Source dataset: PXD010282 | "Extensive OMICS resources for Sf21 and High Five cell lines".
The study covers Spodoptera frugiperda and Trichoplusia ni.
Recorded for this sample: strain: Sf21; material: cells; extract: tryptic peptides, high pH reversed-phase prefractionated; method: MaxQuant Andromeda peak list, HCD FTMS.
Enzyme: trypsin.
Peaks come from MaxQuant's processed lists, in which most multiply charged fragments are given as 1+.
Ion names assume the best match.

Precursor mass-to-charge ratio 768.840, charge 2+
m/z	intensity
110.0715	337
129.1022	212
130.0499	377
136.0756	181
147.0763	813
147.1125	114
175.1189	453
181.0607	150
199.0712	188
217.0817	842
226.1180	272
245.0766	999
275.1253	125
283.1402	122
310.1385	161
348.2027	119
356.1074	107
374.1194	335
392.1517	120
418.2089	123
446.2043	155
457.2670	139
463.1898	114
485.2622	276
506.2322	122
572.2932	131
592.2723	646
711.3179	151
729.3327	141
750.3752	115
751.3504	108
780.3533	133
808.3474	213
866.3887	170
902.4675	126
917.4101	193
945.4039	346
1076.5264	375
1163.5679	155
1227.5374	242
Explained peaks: 110.0715 is immonium H, 130.0499 is y_1-NH3, 136.0756 is immonium Y, 147.0763 is y_1, 217.0817 is a_2, 226.1180 is internal-PQ, 245.0766 is b_2, 275.1253 is internal-HH, 283.1402 is internal-PQG, 310.1385 is y_2, 348.2027 is internal-PLH, 356.1074 is b_3-H2O, 374.1194 is b_3, 446.2043 is internal-PQGY, 485.2622 is internal-PLHH, 592.2723 is y_5, 729.3327 is y_6, 780.3533 is a_7, 808.3474 is b_7, 866.3887 is y_7, 917.4101 is a_8, 945.4039 is b_8, 1076.5264 is y_9, 1163.5679 is y_10, 1227.5374 is b_11
Likeliest peptide: DEESPLHHPQGYQ [0.99]
PTMs: none
Elemental formula: C66H93N19O24
Explained intensity: 77%
Backbone bonds with an ion: 8 of 12
Neutral mass: 1535.665 Da
Cleavage: one end was not made by the enzyme
Stretches of unproven order: D1-E2, P5-L6, P9-G11